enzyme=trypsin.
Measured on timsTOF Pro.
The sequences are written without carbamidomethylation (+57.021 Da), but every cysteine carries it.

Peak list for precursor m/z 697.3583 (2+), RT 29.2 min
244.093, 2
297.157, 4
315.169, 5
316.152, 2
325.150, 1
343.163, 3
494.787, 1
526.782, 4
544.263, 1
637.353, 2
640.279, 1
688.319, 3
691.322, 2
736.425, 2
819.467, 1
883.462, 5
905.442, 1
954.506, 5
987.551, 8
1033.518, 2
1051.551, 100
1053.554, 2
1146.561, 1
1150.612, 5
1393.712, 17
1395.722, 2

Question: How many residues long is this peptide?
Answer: Length: 13 residues.

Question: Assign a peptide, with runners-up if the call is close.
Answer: EGGVPAM(+15.99)VEFLTK 99%

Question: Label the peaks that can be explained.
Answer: {"b3": 244.093, "a4": 315.169, "b4-H2O": 325.150, "b4": 343.163, "y5": 637.353, "b7-H2O": 640.279, "y6": 736.425, "y7-CH4SO": 819.467, "y7": 883.462, "y8": 954.506, "y9-CH4SO": 987.551, "y9": 1051.551, "b11": 1146.561, "y10": 1150.612, "precursor": 1393.712}

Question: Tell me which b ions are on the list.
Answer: b3, b4 and b11.

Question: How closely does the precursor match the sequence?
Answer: The deviation from the calculated m/z of 697.3552 is +4.4 ppm.